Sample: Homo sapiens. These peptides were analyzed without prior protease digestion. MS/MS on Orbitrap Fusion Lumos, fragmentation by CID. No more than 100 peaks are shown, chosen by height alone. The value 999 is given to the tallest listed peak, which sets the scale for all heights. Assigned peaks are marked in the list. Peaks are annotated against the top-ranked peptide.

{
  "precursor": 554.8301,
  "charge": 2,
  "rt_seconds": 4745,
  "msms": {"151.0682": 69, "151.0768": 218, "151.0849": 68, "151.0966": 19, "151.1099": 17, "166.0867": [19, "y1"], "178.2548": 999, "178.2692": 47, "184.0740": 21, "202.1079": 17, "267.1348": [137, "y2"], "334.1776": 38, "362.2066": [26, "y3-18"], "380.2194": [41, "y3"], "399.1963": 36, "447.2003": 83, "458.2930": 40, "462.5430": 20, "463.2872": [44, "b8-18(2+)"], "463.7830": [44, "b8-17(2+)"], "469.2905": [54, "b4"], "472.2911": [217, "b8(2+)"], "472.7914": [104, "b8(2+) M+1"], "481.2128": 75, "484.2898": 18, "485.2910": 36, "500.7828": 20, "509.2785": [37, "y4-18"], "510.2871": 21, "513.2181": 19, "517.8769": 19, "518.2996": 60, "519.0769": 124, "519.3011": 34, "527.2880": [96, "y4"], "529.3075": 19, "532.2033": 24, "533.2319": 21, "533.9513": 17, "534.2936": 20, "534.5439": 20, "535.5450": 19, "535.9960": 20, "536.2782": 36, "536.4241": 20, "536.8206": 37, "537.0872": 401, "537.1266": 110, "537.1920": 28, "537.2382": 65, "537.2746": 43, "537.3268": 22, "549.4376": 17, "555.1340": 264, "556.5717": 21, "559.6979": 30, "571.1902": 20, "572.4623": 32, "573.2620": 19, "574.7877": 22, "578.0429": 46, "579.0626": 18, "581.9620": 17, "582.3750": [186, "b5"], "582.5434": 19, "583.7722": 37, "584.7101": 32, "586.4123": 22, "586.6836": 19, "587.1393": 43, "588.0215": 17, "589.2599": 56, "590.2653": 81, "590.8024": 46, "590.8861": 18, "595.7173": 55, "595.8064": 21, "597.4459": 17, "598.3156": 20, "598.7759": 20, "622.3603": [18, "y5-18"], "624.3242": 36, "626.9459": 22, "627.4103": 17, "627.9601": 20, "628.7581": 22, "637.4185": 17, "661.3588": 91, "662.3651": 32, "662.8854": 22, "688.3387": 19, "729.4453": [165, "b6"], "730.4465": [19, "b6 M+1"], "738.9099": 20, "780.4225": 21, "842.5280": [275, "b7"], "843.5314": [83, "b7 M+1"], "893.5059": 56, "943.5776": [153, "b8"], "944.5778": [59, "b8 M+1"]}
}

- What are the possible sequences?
  ARIQIFLTF
Estimated probability: 99%

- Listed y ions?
  y1, y2, y3 and y4.

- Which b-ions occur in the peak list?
  b4, b5, b6, b7 and b8.

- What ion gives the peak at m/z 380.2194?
  The peak at m/z 380.2194 is y3: the last 3 residues (LTF), charge 1+.

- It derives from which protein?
  Cystine/glutamate transporter (SLC7A11, Q9UPY5), residues 188 to 196.